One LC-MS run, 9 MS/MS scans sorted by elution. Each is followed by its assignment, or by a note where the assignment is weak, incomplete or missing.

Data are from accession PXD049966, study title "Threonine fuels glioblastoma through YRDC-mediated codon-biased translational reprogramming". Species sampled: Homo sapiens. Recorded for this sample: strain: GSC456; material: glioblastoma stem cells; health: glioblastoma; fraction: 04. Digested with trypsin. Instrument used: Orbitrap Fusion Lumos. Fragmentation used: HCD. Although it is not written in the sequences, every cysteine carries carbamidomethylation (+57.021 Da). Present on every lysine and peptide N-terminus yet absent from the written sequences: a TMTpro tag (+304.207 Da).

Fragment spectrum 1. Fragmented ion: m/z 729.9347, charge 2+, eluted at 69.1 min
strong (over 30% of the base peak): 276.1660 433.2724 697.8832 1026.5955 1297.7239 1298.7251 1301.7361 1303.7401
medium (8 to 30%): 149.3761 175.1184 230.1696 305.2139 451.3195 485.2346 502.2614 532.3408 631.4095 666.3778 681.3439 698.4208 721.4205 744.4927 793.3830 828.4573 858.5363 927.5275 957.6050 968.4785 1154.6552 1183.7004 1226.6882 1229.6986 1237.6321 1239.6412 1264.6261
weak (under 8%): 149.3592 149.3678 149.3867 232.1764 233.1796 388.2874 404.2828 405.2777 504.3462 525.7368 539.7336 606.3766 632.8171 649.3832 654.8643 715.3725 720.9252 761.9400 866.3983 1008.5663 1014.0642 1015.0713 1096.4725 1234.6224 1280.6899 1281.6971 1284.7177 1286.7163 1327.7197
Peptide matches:
#1 QVVLNVPETR - very strong, 99%
Bonds covered: 8 of 9
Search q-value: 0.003
Organism: Homo sapiens
Neutral mass: 1457.855 Da
Peak annotations: 276.1660 = y2 | 1026.5955 = y9 | 433.2724 = b1 | 858.5363 = b5 | 957.6050 = b6 | 532.3408 = b2 | 927.5275 = y8 | 502.2614 = y4 | 305.2139 = whole tag | 631.4095 = b3 | 721.4205 = precursor-NH3++ | 175.1184 = y1 | 485.2346 = y4-NH3 | 828.4573 = y7 | 744.4927 = b4 | 1183.7004 = b8 | 715.3725 = y6 | 720.9252 = precursor-H2O++ | 405.2777 = a1 | 504.3462 = a2

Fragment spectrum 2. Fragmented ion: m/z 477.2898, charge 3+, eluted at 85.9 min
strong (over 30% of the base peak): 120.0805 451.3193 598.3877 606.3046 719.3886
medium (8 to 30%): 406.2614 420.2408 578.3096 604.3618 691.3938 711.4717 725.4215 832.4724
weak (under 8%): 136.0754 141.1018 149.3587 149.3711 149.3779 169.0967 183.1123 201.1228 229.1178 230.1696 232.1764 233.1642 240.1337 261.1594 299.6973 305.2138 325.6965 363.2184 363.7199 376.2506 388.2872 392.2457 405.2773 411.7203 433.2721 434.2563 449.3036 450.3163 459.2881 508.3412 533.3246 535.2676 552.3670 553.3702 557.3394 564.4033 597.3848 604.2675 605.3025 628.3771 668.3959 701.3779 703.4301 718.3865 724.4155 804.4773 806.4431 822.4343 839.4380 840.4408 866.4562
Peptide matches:
#1 DDAIFIK - strong, 85%
Bonds covered: 6 of 6
Neutral mass: 1428.848 Da
Peak annotations: 606.3046 = b3 | 451.3193 = y1 | 719.3886 = b4 | 120.0805 = imm(F) | 691.3938 = a4 | 711.4717 = y3 | 578.3096 = a3 | 420.2408 = b1 | 392.2457 = a1 | 233.1642 = internal IF-CO | 305.2138 = whole tag | 564.4033 = y2 | 535.2676 = b2 | 866.4562 = b5 | 701.3779 = b4-H2O | 261.1594 = internal IF

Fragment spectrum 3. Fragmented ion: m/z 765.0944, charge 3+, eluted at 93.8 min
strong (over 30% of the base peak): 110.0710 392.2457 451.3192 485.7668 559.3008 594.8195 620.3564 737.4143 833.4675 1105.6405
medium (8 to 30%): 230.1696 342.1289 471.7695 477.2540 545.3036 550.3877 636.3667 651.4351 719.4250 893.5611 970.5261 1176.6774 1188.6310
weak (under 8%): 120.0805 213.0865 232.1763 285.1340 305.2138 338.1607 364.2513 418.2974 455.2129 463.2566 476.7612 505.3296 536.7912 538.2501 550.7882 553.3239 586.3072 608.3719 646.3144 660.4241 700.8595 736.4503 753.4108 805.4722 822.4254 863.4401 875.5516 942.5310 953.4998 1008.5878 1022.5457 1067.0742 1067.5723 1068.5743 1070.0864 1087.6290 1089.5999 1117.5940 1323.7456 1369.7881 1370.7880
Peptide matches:
#1 SLDVNHFAPDELTVK - very strong, 99%
Bonds covered: 13 of 14
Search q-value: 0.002
Organism: Homo sapiens
Neutral mass: 2292.261 Da
Peak annotations: 833.4675 = b5 | 485.7668 = b6++ | 1105.6405 = y7 | 451.3192 = y1 | 392.2457 = b1 | 110.0710 = imm(H) | 594.8195 = b8++ | 559.3008 = b7++ | 620.3564 = b3 | 651.4351 = y3 | 550.3877 = y2 | 1176.6774 = y8 | 719.4250 = b4 | 970.5261 = b6 | 893.5611 = y5 | 477.2540 = b6-NH3++ | 342.1289 = internal PDE | 1188.6310 = b8 | 305.2138 = whole tag | 1117.5940 = b7 | 550.7882 = b7-NH3++ | 1008.5878 = y6 | 1323.7456 = y9 | 805.4722 = a5 | 700.8595 = b10++ | 455.2129 = internal PDEL | 586.3072 = b8-NH3++ | 120.0805 = imm(F) | 1087.6290 = y7-H2O | 213.0865 = internal PD | 863.4401 = b13-H2O++ | 942.5310 = a6 | 285.1340 = internal HF | 505.3296 = b2 | 953.4998 = b6-NH3 | 875.5516 = y5-H2O | 553.3239 = y7++ | 364.2513 = a1 | 476.7612 = b6-H2O++ | 1089.5999 = a7

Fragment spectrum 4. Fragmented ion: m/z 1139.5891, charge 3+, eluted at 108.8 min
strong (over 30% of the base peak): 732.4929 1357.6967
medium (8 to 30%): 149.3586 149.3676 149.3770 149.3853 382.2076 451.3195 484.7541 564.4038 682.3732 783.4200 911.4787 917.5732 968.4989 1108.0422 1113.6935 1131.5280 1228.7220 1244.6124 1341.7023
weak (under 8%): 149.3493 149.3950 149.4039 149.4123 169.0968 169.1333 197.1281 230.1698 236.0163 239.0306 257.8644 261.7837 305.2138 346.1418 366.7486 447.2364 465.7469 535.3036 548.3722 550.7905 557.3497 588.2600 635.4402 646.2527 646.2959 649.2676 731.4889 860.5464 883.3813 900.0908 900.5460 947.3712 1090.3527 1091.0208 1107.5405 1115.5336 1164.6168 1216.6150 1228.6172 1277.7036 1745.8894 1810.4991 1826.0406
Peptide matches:
#1 TEFTQGM(diox)ILPTM(ox)NGESVDPVGQPALK - strong, 90%
Bonds covered: 16 of 25
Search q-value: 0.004
Organism: Homo sapiens
Neutral mass: 3415.745 Da
Peak annotations: 732.4929 = y4 | 1357.6967 = b9 | 451.3195 = y1 | 917.5732 = y6 | 1244.6124 = b8 | 1131.5280 = b7 | 1113.6935 = y8 | 564.4038 = y2 | 783.4200 = b4 | 911.4787 = b5 | 1228.7220 = y9 | 968.4989 = b6 | 682.3732 = b3 | 382.2076 = internal PVGQ | 1216.6150 = y20-NH3++ | 646.2527 = internal PTM(ox)NGE | 635.4402 = y3 | 900.5460 = y6-NH3 | 169.1333 = internal PV-CO | 535.3036 = b2 | 305.2138 = whole tag | 366.7486 = y4++ | 197.1281 = internal PV | 557.3497 = y8++ | 860.5464 = y5 | 346.1418 = internal PTM(ox) | 169.0968 = internal PA

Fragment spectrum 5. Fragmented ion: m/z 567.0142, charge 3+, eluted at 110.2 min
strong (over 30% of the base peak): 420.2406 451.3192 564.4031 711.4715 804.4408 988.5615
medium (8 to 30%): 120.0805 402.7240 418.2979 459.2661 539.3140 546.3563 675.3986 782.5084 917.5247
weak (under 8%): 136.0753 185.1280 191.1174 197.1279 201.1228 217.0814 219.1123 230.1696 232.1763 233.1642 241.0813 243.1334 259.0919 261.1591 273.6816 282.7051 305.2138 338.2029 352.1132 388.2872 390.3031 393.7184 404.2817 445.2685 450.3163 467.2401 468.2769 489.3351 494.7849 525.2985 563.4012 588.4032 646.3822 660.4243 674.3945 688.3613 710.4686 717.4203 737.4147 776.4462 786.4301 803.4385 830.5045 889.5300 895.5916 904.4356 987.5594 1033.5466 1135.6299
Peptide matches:
#1 LQEEIAFLK - very strong, 99%
Bonds covered: 8 of 8
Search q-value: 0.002
Organism: Homo sapiens
Neutral mass: 1698.021 Da
Peak annotations: 804.4408 = b4 | 451.3192 = y1 | 564.4031 = y2 | 711.4715 = y3 | 988.5615 = b6 | 675.3986 = b3 | 120.0805 = imm(F) | 546.3563 = b2 | 782.5084 = y4 | 418.2979 = b1 | 917.5247 = b5 | 259.0919 = internal EE | 776.4462 = a4 | 233.1642 = internal FL-CO | 191.1174 = internal AF-CO | 1135.6299 = b7 | 241.0813 = internal EE-H2O | 305.2138 = whole tag | 219.1123 = internal AF | 786.4301 = b4-H2O | 390.3031 = a1 | 889.5300 = a5 | 282.7051 = y2++ | 185.1280 = internal IA | 261.1591 = internal FL | 895.5916 = y5 | 243.1334 = internal EI

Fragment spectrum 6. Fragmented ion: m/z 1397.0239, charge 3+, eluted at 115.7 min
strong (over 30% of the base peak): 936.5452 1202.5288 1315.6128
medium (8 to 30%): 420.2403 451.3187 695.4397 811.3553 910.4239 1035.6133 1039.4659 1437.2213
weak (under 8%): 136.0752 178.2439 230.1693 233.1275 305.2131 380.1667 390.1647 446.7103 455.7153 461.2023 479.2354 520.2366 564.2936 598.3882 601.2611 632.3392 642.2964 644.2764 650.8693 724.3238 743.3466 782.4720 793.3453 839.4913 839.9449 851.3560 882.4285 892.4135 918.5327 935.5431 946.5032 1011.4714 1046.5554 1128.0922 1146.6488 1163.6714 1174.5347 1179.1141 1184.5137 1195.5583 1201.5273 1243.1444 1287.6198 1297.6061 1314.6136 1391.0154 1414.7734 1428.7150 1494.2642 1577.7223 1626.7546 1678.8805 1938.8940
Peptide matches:
#1 DGSCSVEYIPYEAGTYSLNVTYGGHQVPGSPFK with an M+1 precursor - very strong, 99%
Bonds covered: 22 of 32
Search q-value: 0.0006
Organism: Homo sapiens
Neutral mass: 4188.050 Da (M+1 peak)
Peak annotations: 936.5452 = y6 | 1315.6128 = b9 | 1202.5288 = b8 | 1039.4659 = b7 | 695.4397 = y3 | 451.3187 = y1 | 910.4239 = b6 | 1035.6133 = y7 | 1437.2213 = y24++ | 420.2403 = b1 | 811.3553 = b5 | 782.4720 = y4 | 1414.7734 = y11 | 724.3238 = b4 | 1391.0154 = precursor-NH3+++ | 839.4913 = y5 | 390.1647 = internal PYE | 136.0752 = imm(Y) | 1428.7150 = y24-NH3++ | 1678.8805 = y13 | 1174.5347 = a8 | 1146.6488 = y8-NH3 | 1163.6714 = y8 | 1287.6198 = a9 | 1297.6061 = b9-H2O | 839.9449 = y13++ | 564.2936 = b3 | 793.3453 = b5-H2O | 892.4135 = b6-H2O | 918.5327 = y6-H2O | 1626.7546 = b27++ | 882.4285 = a6 | 946.5032 = y15++ | 461.2023 = internal PYEA | 1046.5554 = y17++ | 1011.4714 = a7 | 305.2131 = whole tag | 1128.0922 = y18++ | 380.1667 = internal GGHQ | 1184.5137 = b8-H2O | 598.3882 = y2 | 650.8693 = y9++

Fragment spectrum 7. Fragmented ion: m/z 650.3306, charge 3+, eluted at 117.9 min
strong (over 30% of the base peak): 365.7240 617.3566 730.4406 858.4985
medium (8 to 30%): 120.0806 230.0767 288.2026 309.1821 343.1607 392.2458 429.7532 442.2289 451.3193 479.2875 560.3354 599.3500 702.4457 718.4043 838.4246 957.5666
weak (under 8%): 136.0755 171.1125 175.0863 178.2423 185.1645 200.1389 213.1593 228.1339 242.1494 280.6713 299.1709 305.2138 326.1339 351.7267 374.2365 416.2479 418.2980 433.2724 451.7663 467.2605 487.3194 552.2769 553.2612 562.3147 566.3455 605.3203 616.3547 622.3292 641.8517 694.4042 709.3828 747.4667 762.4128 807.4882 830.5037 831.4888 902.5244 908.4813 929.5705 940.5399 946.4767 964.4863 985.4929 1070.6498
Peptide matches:
#1 QEFEFW(ox)YPVDLR - weak, 40%
Neutral mass: 1947.970 Da
Peak annotations: 599.3500 = y5 | 838.4246 = b4 | 120.0806 = imm(F) | 288.2026 = y2 | 562.3147 = b2 | 136.0755 = imm(Y) | 762.4128 = y6 | 709.3828 = b3 | 305.2138 = whole tag | 985.4929 = b5 | 433.2724 = b1 | 946.4767 = y7-H2O | 964.4863 = y7

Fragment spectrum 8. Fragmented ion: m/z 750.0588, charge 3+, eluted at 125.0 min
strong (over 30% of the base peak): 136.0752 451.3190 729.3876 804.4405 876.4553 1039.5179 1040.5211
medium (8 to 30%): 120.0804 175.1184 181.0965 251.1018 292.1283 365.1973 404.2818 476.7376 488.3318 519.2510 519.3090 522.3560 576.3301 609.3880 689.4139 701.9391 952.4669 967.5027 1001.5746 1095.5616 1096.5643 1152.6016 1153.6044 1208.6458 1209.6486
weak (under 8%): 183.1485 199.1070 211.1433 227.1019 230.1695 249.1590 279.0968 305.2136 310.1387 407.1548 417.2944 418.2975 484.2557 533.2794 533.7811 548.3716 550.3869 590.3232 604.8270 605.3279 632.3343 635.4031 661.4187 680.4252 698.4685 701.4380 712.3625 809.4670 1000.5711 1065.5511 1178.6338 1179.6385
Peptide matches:
#1 VN(deam)GIDYQLYFPITQDR with an M+1 precursor - strong, 90%
Bonds covered: 13 of 15
Organism: Homo sapiens
Neutral mass: 2247.155 Da (M+1 peak)
Peak annotations: 804.4405 = b5 | 136.0752 = imm(Y) | 729.3876 = y6 | 1040.5211 = y8 13C | 876.4553 = y7 | 1039.5179 = y8 | 1096.5643 = b7 13C | 1095.5616 = b7 | 689.4139 = b4 | 1153.6044 = y9 13C | 404.2818 = b1 | 967.5027 = b6 | 576.3301 = b3 | 1152.6016 = y9 | 175.1184 = y1 | 519.3090 = b2 | 292.1283 = internal YQ | 1209.6486 = b8 13C | 519.2510 = y4 | 120.0804 = imm(F) | 251.1018 = internal DY-CO | 365.1973 = y6++ | 1208.6458 = b8 | 305.2136 = whole tag | 632.3343 = y5 | 183.1485 = internal PI-CO | 279.0968 = internal DY | 661.4187 = a4 | 407.1548 = internal DYQ | 712.3625 = y6-NH3 | 211.1433 = internal PI

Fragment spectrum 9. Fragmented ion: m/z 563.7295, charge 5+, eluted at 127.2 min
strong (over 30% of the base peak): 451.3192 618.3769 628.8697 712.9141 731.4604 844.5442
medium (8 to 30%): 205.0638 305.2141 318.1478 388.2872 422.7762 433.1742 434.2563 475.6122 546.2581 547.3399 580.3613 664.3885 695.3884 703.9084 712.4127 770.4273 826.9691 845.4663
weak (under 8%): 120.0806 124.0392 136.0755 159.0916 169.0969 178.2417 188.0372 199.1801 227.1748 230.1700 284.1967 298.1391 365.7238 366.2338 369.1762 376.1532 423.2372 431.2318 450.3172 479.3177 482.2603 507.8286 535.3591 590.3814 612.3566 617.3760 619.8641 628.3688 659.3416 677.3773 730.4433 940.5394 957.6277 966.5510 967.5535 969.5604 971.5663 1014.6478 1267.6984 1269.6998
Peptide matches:
#1 ELAILLGM(ox)LDPAEKDEK with an M+1 precursor - very strong, 99%
Bonds covered: 15 of 16
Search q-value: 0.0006
Organism: Homo sapiens
Neutral mass: 2813.611 Da (M+1 peak)
Peak annotations: 712.9141 = y7++ | 618.3769 = b3 | 731.4604 = b4 | 628.8697 = y5++ | 844.5442 = b5 | 451.3192 = y1 | 547.3399 = b2 | 475.6122 = y7+++ | 695.3884 = y3 | 770.4273 = y8++ | 580.3613 = y2 | 205.0638 = internal GM(ox) | 433.1742 = internal GM(ox)LD | 434.2563 = b1 | 318.1478 = internal LGM(ox) | 664.3885 = y6++ | 305.2141 = whole tag | 703.9084 = y7-H2O++ | 826.9691 = y9++ | 845.4663 = internal PAEKD | 730.4433 = internal PAEK | 957.6277 = b6 | 619.8641 = y5-H2O++ | 298.1391 = internal PAE | 677.3773 = y3-H2O | 169.0969 = internal PA | 199.1801 = internal IL-CO | 376.1532 = internal M(ox)LD | 431.2318 = internal LLGM(ox) | 590.3814 = a3 | 227.1748 = internal IL | 1014.6478 = b7 | 284.1967 = internal LLG